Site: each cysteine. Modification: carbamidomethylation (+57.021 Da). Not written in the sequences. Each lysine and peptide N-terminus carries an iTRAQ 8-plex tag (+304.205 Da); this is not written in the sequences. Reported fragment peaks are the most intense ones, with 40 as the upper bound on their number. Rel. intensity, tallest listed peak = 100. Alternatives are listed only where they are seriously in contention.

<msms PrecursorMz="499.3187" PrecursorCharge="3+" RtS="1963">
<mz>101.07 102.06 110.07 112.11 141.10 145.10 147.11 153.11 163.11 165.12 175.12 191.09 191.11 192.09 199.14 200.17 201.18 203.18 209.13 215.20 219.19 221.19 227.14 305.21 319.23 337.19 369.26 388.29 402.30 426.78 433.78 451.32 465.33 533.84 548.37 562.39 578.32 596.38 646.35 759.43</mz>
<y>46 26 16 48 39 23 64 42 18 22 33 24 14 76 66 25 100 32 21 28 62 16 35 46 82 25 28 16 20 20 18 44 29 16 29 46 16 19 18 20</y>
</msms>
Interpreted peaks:
102.06,immonium E
175.12,y1
305.21,tag ion
369.26,b1^2
533.84,b4^2
646.35,y6
759.43,y7
Top hit: KLSELAAR
Match confidence: 0.90
Modifications: only the fixed ones
Formula: C52[13C]14H118N18[15N]2O18
Monoisotopic mass: 1494.9343 Da
Error: -0.0 ppm
Intensity explained: 14%
Precursor neutral mass: 1494.934 Da

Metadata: Source organism: Capra hircus. Sample details: strain: Anhui white goat; material: ovary; itraq mix: prepubertal and pubertal ovaries. The proteins were cleaved with trypsin. Data acquired on Q Exactive HF.